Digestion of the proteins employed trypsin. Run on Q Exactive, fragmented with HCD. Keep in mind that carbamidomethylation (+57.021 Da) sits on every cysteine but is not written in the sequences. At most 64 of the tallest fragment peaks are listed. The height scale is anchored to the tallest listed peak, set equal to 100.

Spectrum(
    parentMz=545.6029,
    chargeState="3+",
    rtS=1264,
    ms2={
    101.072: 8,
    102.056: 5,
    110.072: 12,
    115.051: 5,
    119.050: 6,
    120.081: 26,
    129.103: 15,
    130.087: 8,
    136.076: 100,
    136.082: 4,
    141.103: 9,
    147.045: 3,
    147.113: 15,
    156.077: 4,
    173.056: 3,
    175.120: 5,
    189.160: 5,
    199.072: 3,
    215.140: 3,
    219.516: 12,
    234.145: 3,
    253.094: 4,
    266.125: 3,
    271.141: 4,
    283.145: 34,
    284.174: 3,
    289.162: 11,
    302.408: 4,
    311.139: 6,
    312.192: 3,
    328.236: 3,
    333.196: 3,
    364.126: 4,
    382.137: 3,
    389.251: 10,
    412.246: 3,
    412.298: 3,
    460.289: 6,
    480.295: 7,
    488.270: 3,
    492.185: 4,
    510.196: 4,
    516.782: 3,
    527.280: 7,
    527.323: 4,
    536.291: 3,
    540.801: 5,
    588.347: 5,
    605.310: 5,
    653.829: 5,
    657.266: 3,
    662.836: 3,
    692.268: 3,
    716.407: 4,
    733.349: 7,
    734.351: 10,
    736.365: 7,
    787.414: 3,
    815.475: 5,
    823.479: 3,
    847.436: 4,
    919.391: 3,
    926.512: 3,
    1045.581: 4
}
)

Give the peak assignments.
y1 +K at 147.11, y2 +K[+114.0429] at 389.25, y3 +A at 460.29, y4 +Q at 588.35, y5 +Q at 716.41, y6 +V at 815.48, y8^2 +HQ at 540.80, y10^2 +ED at 662.84, y11^2 +F at 736.37, b2 +YF at 311.14, b5 +EDH at 692.27, b7 +QV at 919.39, y1-18 at 129.10, y1-17 at 130.09, y7-17 at 926.51, y10-18^2 at 653.83, a2 at 283.15, int. DH at 253.09, int. HQ at 266.13, int. EDH-18 at 364.13, int. EDH at 382.14, int. EDHQ at 510.20, imm(Q) at 101.07, imm(E) at 102.06, imm(H) at 110.07, imm(F) at 120.08, imm(Y) at 136.08

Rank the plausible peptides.
1. YFEDHQVQQAK[+114.0429]K | secure, 99%

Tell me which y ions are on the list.
y1, y2, y3, y4, y5, y6, y8, y10 and y11.

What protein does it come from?
Sterile alpha motif domain-containing protein 9 (SAMD9, Q5K651), residues 271 to 282.